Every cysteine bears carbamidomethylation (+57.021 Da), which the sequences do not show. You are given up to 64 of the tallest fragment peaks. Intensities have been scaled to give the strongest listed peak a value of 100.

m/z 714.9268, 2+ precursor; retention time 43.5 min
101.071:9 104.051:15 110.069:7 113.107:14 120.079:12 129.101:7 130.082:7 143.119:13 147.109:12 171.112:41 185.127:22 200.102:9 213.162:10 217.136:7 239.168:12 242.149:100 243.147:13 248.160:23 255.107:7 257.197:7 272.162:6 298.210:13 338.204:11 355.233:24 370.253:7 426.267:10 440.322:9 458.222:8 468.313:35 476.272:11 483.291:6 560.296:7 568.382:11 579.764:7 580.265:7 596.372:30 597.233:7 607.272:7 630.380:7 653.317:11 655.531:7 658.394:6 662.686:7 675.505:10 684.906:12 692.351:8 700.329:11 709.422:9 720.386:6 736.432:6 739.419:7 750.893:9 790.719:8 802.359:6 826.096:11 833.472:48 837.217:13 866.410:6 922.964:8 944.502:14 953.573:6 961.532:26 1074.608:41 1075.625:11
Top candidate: AVALLQPFLEVTK
Confidence in the match: 0.99
Mods: none; Cleavages seen: 8 of 12; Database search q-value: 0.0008; Source protein: L-xylulose reductase (DCXR, Q7Z4W1); Protein positions: 85-97; Termini: one end was not made by the enzyme; Order not shown by the fragments: A1-V2, F8-L9, E10-V11, T12-K13
Assigned peaks: 248.160 y2; 476.272 y4; 736.432 y6; 833.472 y7; 961.532 y8; 1074.608 y9; 171.112 b2; 242.149 b3; 355.233 b4; 468.313 b5; 596.372 b6; 953.573 b9; 129.101 y1-H2O; 944.502 y8-NH3; 143.119 a2; 440.322 a5; 568.382 a6; 185.127 int AL; 298.210 int ALL; 426.267 int ALLQ; 101.071 imm(Q); 120.079 imm(F)

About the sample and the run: The origin of the sample is Homo sapiens. Sample conditions: strain: HepaRG; material: differentiated HepaRG cells. Proteolytic enzyme: trypsin. Spectrometer: 6550 iFunnel Q-TOF LC/MS.